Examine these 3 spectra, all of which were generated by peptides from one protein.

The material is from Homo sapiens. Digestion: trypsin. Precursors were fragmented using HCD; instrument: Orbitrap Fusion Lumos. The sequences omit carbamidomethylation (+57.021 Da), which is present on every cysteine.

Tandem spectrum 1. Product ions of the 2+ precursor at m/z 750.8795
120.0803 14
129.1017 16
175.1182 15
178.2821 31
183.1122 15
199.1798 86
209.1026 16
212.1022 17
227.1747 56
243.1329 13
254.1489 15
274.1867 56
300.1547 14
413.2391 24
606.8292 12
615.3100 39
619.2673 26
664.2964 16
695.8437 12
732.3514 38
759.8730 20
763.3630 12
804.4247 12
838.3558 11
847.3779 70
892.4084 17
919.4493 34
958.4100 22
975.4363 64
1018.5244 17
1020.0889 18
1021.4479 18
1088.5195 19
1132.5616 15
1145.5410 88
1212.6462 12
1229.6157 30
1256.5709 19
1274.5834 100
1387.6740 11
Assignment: IIEGLQDLDDDVR [99%]
Labelled peaks:
175.1182	y1
199.1798	a2
227.1747	b2
243.1329	int IE
274.1867	y2
300.1547	int IEG
413.2391	b4
619.2673	y5
732.3514	y6
847.3779	y7
958.4100	y8-NH3
975.4363	y8
1088.5195	y9
1145.5410	y10
1256.5709	y11-H2O
1274.5834	y11
1387.6740	y12

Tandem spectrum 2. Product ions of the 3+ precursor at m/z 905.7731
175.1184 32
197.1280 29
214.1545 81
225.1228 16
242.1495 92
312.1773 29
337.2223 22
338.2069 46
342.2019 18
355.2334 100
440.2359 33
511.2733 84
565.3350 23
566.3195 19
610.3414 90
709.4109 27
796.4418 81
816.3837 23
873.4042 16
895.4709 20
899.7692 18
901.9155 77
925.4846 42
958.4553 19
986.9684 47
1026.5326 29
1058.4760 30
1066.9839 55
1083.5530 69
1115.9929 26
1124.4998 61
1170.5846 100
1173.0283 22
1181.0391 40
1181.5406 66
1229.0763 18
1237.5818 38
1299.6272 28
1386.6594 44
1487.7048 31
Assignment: QLLLDCGLGNGSTSESGTESVVAQHR [99%]
Labelled peaks:
175.1184	y1
214.1545	a2
225.1228	b2-NH3
242.1495	b2
312.1773	y2
337.2223	b3-H2O
338.2069	b3-NH3
342.2019	int LLD
355.2334	b3
440.2359	y3
511.2733	y4
565.3350	b5-H2O
566.3195	b5-NH3
610.3414	y5
709.4109	y6
796.4418	y7
816.3837	y16(2+)
873.4042	y17(2+)
895.4709	b8-H2O
899.7692	prec-H2O(3+)
901.9155	y18(2+)
925.4846	y8
958.4553	y19(2+)
986.9684	y20(2+)
1026.5326	y9
1058.4760	y21-NH3(2+)
1066.9839	y21(2+)
1083.5530	y10
1115.9929	y22-NH3(2+)
1124.4998	y22(2+)
1170.5846	y11
1181.0391	y23(2+)
1181.5406	y23(2+) 13C
1229.0763	y24-NH3(2+)
1237.5818	y24(2+)
1299.6272	y12
1386.6594	y13
1487.7048	y14

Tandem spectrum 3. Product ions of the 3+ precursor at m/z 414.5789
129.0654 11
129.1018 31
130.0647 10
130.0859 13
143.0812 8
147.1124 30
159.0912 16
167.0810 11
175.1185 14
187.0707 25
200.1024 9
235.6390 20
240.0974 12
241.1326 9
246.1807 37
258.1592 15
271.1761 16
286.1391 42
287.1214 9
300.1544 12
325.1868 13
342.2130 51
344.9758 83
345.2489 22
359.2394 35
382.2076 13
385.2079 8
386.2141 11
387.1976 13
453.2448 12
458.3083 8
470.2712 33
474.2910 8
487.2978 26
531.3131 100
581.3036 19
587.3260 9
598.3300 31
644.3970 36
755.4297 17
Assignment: KAAAQQLGEVVK [99%]
Labelled peaks:
129.1018	y1-H2O
130.0859	y1-NH3
143.0812	int AA
147.1124	y1
187.0707	int GE
200.1024	int AQ
235.6390	b5(2+)
246.1807	y2
271.1761	b3
286.1391	int GEV
300.1544	int LGE
325.1868	b4-NH3
342.2130	b4
345.2489	y3
385.2079	int GEVV
453.2448	b5-NH3
470.2712	b5
474.2910	y4
531.3131	y5
581.3036	b6-NH3
598.3300	b6
644.3970	y6
755.4297	y7-NH3

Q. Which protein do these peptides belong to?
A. TATA-binding protein-associated factor 172 (BTAF1, O14981).